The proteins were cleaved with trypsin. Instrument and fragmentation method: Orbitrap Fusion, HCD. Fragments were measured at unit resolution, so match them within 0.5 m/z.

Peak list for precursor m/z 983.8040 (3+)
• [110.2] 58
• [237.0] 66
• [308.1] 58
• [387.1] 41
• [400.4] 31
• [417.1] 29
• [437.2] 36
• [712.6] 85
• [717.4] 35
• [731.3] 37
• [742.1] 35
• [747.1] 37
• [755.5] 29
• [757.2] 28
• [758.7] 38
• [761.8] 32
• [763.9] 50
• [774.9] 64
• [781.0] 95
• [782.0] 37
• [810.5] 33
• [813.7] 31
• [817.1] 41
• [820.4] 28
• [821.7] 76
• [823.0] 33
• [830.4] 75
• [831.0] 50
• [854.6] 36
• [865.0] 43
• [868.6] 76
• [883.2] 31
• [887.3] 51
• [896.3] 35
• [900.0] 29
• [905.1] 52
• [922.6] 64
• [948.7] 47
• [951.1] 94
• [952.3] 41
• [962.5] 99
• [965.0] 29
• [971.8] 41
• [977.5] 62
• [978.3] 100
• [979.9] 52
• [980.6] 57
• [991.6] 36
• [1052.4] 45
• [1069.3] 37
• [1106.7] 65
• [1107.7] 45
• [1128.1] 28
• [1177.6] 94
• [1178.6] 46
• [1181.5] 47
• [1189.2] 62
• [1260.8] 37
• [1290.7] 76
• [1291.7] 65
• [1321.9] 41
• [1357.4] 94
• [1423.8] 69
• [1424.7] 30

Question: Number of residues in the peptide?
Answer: 25 residues.

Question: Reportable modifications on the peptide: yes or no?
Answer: Yes; carbamidomethylation on C19.

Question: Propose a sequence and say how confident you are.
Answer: VHAEHYSEVELEHVLADNC(cam)AMQLVR
How sure: 99%

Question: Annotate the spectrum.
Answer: [(781.0, "b13 2+"), (951.1, "y24 3+"), (1357.4, "y23 2+"), (1177.6, "y10"), (712.6, "b12 2+"), (1290.7, "y11"), (830.4, "b14 2+"), (1423.8, "b12"), (237.0, "b2"), (1106.7, "y9"), (1291.7, "y11 isotope"), (922.6, "b16 2+"), (308.1, "b3"), (110.2, "immonium H"), (979.9, "b17 2+"), (887.3, "b15 2+"), (763.9, "y13 2+"), (1181.5, "b10"), (1178.6, "y10 isotope"), (1107.7, "y9 isotope"), (1052.4, "b9"), (1321.9, "y22 2+"), (437.2, "b4"), (991.6, "y8"), (717.4, "y6"), (1424.7, "b12 isotope")]

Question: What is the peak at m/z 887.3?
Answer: Peak m/z 887.3 -> b15 2+: the first 15 residues (VHAEHYSEVELEHVL), charge 2+.

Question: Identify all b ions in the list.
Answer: b2, b3, b4, b9, b10, b12, b13, b14, b15, b16 and b17.

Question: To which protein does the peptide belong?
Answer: 3-isopropylmalate dehydrogenase (leuB, A0A1S1P389), residues 210 to 234.